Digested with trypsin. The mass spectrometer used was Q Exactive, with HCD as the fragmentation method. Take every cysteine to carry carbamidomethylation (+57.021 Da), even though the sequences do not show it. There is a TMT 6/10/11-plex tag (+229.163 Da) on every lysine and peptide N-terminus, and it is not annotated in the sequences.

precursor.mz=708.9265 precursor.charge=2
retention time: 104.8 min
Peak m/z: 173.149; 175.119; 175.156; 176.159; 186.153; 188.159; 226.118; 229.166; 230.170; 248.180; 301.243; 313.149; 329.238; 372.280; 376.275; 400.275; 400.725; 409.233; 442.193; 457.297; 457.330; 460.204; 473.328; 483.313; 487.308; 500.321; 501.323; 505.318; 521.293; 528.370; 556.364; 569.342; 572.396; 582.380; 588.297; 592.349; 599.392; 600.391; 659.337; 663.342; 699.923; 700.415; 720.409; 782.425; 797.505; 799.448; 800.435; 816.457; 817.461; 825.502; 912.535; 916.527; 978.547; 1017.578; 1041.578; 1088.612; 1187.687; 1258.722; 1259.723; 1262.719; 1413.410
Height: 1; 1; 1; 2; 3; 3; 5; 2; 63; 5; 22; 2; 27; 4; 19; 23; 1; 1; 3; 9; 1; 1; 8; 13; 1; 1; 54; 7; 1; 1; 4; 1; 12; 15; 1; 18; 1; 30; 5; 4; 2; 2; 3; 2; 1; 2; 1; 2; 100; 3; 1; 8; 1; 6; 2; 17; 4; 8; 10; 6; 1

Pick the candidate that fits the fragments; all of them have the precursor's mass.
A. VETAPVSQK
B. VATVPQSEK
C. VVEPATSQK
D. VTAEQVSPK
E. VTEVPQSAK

Pick B, VATVPQSEK. Matches (b and y ions) = 4 for A, 16 for B, 4 for C, 7 for D and 4 for E.

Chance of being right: 99%
Identified fragments:
int. PQ	226.118
tag ion	230.170
a1	301.243
int. PQS	313.149
b1	329.238
a2	372.280
y1	376.275
b2	400.275
y5-NH3 2+	400.725
y5 2+	409.233
int. PQSE	442.193
a3	473.328
b3-H2O	483.313
y2-H2O	487.308
b3	501.323
y2	505.318
a4	572.396
b4-H2O	582.380
y3	592.349
b4	600.391
precursor-H2O 2+	699.923
precursor-NH3 2+	700.415
y4	720.409
a6	797.505
y5-H2O	799.448
y5-NH3	800.435
y5	817.461
b6	825.502
b7	912.535
y6	916.527
y7	1017.578
b8	1041.578
y8	1088.612